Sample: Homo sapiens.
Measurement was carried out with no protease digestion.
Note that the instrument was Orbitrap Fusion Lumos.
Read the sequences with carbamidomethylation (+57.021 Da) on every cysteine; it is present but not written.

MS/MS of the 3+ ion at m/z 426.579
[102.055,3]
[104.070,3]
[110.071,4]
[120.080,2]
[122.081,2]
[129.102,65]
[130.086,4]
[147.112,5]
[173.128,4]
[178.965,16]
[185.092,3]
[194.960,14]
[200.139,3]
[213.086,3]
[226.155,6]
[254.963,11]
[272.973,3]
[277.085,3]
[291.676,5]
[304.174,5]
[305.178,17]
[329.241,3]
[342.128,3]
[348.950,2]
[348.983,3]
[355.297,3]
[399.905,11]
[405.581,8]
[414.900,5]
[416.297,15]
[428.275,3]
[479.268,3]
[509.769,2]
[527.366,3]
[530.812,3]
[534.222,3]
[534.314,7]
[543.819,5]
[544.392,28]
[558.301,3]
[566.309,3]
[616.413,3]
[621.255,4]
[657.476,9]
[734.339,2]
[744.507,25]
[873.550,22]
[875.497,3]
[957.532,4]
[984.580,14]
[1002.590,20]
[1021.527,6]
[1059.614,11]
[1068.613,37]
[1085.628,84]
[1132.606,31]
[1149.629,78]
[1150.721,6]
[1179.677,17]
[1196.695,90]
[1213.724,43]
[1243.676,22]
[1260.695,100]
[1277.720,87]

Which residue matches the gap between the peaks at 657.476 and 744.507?
Subtraction gives 87.031, which matches the residue mass of serine (S) (87.032).

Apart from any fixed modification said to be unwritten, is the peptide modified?
Yes, the peptide bears oxidation on M2.

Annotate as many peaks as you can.
147.112  y1
416.297  y3
544.392  y4
657.476  y5
329.241  y5(2+)
744.507  y6
873.550  y7
1002.590  y8
1149.629  y9
534.222  b4
621.255  b5
734.339  b6
509.769  b8(2+)
566.309  b9(2+)
129.102  y1-H2O
130.086  y1-NH3
200.139  y3-NH3(2+)
527.366  y4-NH3
428.275  y7-H2O(2+)
984.580  y8-H2O
1085.628  y9-CH4SO
1132.606  y9-NH3
1277.720  prec
102.055  immonium E

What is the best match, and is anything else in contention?
KM(ox)EESLKRLK
Certainty: 0.99
Lower-ranked matches: -

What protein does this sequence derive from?
Conserved oligomeric Golgi complex subunit 2 (COG2, Q14746), residues 659 to 668.

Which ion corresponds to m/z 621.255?
m/z 621.255 is assigned as b5, that is, the first 5 residues (KMEES), charge 1+.

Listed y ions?
y1, y3, y4, y5, y6, y7, y8 and y9.